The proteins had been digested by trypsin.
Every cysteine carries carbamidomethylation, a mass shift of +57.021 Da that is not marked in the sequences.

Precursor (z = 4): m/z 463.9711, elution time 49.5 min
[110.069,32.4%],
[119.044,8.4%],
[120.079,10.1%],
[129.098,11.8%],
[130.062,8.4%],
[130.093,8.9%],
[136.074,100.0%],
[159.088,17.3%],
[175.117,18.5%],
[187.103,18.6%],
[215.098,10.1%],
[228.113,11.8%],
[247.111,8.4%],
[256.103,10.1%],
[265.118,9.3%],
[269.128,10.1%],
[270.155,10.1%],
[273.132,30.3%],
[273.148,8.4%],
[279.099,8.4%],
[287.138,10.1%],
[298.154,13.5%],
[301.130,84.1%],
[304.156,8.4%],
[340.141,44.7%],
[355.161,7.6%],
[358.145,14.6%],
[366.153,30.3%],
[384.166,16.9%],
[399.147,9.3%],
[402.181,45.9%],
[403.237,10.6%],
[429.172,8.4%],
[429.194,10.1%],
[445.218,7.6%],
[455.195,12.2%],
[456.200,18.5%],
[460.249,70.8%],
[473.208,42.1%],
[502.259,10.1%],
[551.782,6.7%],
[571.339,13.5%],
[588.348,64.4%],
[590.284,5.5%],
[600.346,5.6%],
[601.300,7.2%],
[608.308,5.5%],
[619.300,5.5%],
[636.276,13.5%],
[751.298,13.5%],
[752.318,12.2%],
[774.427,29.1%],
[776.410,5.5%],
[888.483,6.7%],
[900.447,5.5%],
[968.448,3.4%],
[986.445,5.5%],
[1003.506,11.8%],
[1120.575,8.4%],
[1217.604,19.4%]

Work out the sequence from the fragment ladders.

At charge 4+, a precursor m/z of 463.9711 gives a neutral mass of 1851.855 Da.

Series: y; read from: C-terminus; start: water plus a proton (19.018):
y1 175.117: +156.099 = R
y2 304.156: +129.039 = E
y3 403.237: +99.081 = V
y4 460.249: +57.012 = G
y5 588.348: +128.099 = K
y6 774.427: +186.079 = W
y7 888.483: +114.056 = N
y8 1003.506: +115.023 = D
y10 1217.604: +214.098 = a gap that could be D + V
Last y ion to whole peptide (MH+): 635.26 = an open gap

b fragments, read from the N-terminus, starting with one proton (1.007):
b2 301.130: +300.123 = a gap that could be H + Y, or N + W
b3 402.181: +101.051 = T
b4 473.208: +71.027 = A
b5 636.276: +163.068 = Y
b6 751.298: +115.022 = D

Across the two ladders, b 751.298 to the complement of y 1003.506: 99.07 = V

What the steps support is [300.123 Da]TAYDVDNWKGVER; they leave the rest open.

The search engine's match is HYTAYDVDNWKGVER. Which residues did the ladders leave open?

300.123: HY, 300.122 by calculation
Calculated mass 1851.854 Da; observed 1851.855 Da.

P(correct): 0.99
Fragment annotation: 110.069 imm H, 136.074 imm Y, 175.117 y1, 265.118 internal YT, 273.132 a2, 279.099 internal YD, 287.138 y2-NH3, 301.130 b2, 304.156 y2, 384.166 b3-H2O, 402.181 b3, 403.237 y3, 445.218 a4, 455.195 b4-H2O, 460.249 y4, 473.208 b4, 502.259 y8++, 551.782 y9++, 588.348 y5, 636.276 b5, 751.298 b6, 774.427 y6, 888.483 y7, 1003.506 y8, 1217.604 y10